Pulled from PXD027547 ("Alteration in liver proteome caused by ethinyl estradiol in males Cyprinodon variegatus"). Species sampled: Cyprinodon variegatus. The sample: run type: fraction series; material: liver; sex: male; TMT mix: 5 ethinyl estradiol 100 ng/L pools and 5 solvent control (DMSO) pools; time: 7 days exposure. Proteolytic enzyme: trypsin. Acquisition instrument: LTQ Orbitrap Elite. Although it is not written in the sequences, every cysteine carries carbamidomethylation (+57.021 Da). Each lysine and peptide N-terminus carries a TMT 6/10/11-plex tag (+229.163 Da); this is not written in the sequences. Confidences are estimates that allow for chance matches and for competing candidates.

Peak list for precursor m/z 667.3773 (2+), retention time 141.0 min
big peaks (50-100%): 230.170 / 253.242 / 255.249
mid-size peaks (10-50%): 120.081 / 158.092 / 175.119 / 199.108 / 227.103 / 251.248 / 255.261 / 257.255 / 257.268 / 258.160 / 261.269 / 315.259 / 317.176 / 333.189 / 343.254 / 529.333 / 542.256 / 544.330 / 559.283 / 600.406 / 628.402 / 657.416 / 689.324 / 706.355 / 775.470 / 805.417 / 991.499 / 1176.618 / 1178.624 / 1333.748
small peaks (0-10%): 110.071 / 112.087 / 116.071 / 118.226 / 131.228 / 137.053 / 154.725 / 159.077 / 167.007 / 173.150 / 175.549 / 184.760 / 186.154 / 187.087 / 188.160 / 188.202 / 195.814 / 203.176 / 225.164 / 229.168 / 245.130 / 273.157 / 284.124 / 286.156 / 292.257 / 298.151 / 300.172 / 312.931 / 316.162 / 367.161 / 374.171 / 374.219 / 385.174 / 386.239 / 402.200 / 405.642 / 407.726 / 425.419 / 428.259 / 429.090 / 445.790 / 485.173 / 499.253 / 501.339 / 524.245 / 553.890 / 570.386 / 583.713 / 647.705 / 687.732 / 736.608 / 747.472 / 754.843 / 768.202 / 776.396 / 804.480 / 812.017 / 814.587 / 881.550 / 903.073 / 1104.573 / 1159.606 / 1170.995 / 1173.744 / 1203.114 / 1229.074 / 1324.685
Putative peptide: LWVFPEGTR (secure, 99%)
Modifications: only the fixed ones
Calculated monoisotopic mass: 1332.7393 Da
Cleavages seen: 6 of 8
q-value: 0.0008
Protein match: 1-acyl-sn-glycerol-3-phosphate acyltransferase (A0A3Q2DZ31)
Species: Cyprinodon variegatus
Stretches of unproven order: P5-E6, G7-T8
Peak identities: 112.087 -> immonium R-NH3, 120.081 -> immonium F, 158.092 -> y_1-NH3, 175.119 -> y_1, 230.170 -> whole tag, 284.124 -> internal PEG, 315.259 -> a_1, 316.162 -> y_3-NH3, 333.189 -> y_3, 343.254 -> b_1, 374.171 -> internal FPE, 385.174 -> internal PEGT, 501.339 -> a_2, 529.333 -> b_2, 542.256 -> y_5-NH3, 559.283 -> y_5, 600.406 -> a_3, 628.402 -> b_3, 689.324 -> y_6-NH3, 706.355 -> y_6, 747.472 -> a_4, 775.470 -> b_4, 805.417 -> y_7, 991.499 -> y_8, 1333.748 -> precursor